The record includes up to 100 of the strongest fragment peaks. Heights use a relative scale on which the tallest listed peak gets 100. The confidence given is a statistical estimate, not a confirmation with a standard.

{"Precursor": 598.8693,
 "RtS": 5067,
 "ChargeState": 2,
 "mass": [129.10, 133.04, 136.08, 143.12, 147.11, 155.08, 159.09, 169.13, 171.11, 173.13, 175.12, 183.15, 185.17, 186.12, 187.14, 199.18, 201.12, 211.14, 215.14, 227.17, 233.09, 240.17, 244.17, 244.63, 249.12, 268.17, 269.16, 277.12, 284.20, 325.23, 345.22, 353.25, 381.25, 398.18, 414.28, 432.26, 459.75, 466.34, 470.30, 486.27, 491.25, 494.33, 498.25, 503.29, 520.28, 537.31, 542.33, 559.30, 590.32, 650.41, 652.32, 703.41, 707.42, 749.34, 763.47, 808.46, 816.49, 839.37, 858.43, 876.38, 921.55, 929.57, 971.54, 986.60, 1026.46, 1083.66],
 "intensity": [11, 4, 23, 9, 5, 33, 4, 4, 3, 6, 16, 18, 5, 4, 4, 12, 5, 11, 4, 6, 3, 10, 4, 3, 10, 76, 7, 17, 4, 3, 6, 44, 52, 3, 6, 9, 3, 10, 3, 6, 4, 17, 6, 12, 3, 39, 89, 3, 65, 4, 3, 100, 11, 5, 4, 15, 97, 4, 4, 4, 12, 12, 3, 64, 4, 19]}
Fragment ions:
143.12	int. GI-CO
155.08	int. PG
171.11	int. GI
173.13	int. IS-CO
175.12	y1
183.15	a2
199.18	int. II-CO
201.12	int. IS
211.14	b2
227.17	int. II
240.17	a3
268.17	b3
284.20	int. GII
345.22	y3
353.25	a4
381.25	b4
432.26	y4
466.34	a5
494.33	b5
503.29	y5
542.33	y11++
590.32	y6
703.41	y7
816.49	y8
929.57	y9
986.60	y10
1083.66	y11
Peptide candidates:
* IPGIIISASAVR (99%)
Formula: C54H97N15O15
Monoisotopic mass: 1195.7289 Da
Error: -4.0 ppm
Bond coverage: 10 of 11

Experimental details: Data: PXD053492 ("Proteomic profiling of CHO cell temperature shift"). The sample comes from Cricetulus griseus. The sample: strain: CHO-K1 (monoclonal antibody producing); material: cells; medium: SFM-II; treatment: temperature shift to 31 °C. Cleavage enzyme: trypsin. Fragment spectra were generated by HCD and measured on Orbitrap Eclipse.